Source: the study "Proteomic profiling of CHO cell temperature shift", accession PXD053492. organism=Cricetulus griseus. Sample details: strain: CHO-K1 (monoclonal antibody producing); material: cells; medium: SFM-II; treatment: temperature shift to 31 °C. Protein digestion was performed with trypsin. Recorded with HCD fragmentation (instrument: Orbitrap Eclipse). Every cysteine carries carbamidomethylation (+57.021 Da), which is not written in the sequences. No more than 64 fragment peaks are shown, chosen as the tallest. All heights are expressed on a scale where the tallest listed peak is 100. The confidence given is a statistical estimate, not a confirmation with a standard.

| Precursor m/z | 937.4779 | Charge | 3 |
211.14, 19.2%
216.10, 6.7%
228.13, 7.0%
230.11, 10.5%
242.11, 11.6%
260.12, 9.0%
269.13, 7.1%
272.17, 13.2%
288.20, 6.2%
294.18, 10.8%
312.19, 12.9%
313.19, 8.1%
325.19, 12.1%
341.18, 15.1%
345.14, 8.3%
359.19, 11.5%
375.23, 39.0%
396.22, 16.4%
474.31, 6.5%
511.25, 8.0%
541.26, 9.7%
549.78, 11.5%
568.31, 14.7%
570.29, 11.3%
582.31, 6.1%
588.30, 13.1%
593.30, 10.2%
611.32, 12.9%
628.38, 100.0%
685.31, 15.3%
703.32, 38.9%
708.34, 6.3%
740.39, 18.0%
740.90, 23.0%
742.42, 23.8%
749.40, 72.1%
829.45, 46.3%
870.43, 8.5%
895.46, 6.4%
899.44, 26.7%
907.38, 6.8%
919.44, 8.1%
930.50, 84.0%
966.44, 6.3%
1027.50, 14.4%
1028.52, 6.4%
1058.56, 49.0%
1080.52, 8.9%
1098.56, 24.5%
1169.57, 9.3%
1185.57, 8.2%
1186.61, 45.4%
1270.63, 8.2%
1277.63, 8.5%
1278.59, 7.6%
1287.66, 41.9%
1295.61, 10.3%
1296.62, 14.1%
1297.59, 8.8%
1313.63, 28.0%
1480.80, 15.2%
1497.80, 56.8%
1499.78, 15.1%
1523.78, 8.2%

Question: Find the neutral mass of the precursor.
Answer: That works out to 2809.412 Da: (m/z − 1.00728) × 3.

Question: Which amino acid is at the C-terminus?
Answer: Arginine (R)

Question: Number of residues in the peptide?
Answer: Residues: 27.

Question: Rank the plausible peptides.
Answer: {"TGTVTQDPVQASQPLTQQTSNPGVSLR": 0.99}

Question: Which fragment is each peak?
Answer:
y2 +LR 288.20
y3 +S 375.23
y4 +V 474.31
y6 +PG 628.38
y7 +N 742.42
y8 +S 829.45
y9 +T 930.50
y10 +Q 1058.56
y11 +Q 1186.61
y12 +T 1287.66
y14 +PL 1497.80
y14++ 749.40
b3 +TGT 260.12
b4 +V 359.19
b6 +TQ 588.30
b7 +D 703.32
b9 +PV 899.44
b10 +Q 1027.50
b11 +A 1098.56
b12 +S 1185.57
b13 +Q 1313.63
b15 +PL 1523.78
y11-NH3 1169.57
y12-NH3 1270.63
y14-NH3 1480.80
y14-H2O++ 740.39
y14-NH3++ 740.90
b3-H2O 242.11
b4-H2O 341.18
b6-H2O 570.29
b7-H2O 685.31
b11-H2O 1080.52
b13-H2O 1295.61
b13-NH3 1296.62
internal PL 211.14
internal SQ 216.10
internal VQ 228.13
internal TQ 230.11
internal NPG 269.13
internal PLT-H2O 294.18
internal PLT 312.19
internal PVQ 325.19
internal TQD 345.14
internal PVQA 396.22
internal PLTQQ 568.31
internal PVQASQ 611.32

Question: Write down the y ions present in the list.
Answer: y2, y3, y4, y6, y7, y8, y9, y10, y11, y12 and y14.

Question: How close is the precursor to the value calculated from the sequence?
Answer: The deviation from the calculated m/z of 937.4808 is -3.1 ppm.

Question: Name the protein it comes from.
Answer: Katanin p80 WD40 repeat-containing subunit B1 (Katnb1, A0A8C2LKX1), residues 308 to 334.